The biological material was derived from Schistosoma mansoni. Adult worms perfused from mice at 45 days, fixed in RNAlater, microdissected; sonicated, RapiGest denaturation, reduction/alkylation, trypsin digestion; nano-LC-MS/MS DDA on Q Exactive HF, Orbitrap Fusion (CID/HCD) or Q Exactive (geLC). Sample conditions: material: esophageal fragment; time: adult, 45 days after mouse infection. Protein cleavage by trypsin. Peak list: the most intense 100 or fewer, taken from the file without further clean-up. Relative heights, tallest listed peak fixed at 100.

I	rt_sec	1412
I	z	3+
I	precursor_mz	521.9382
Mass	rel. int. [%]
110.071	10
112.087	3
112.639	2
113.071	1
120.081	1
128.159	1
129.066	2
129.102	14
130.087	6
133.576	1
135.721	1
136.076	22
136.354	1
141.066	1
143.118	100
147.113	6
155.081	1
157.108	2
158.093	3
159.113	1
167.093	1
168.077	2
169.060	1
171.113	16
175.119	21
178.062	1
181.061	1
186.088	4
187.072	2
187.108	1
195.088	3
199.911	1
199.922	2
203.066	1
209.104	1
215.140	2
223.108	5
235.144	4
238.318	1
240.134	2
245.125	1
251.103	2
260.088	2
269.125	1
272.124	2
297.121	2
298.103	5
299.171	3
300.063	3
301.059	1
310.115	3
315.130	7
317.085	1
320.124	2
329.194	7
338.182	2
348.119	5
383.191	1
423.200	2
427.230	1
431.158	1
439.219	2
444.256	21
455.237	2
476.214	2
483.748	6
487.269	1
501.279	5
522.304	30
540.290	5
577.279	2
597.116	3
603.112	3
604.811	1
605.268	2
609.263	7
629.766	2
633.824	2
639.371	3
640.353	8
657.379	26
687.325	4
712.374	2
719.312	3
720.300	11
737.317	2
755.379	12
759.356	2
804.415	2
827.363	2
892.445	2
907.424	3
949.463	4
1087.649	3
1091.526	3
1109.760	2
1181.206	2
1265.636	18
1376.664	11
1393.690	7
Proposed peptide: GIQGEIGHDGRP[Oxidation]GVR, moderate
Marked peaks:
mz,ion
175.12,y1 +R
444.26,y4 +P[Oxidation]GV
657.38,y6 +GR
329.19,y6^2
455.24,y8^2 +HD
483.75,y9^2 +G
540.29,y10^2 +I
604.81,y11^2 +E
1265.64,y12 +G
1393.69,y13 +Q
171.11,b2 +GI
299.17,b3 +Q
907.42,b9
157.11,y1-H2O
158.09,y1-NH3
427.23,y4-NH3
640.35,y6-NH3
755.38,y7-NH3
892.45,y8-NH3
949.46,y9-NH3
1376.66,y13-NH3
338.18,b4-H2O
143.12,a2
167.09,internal GH-CO
169.06,internal GE-H2O
186.09,internal QG
187.07,internal GE
195.09,internal GH
297.12,internal QGE-H2O
310.12,internal GHD
315.13,internal QGE
423.20,internal IGHD
110.07,immonium H
112.09,immonium R-NH3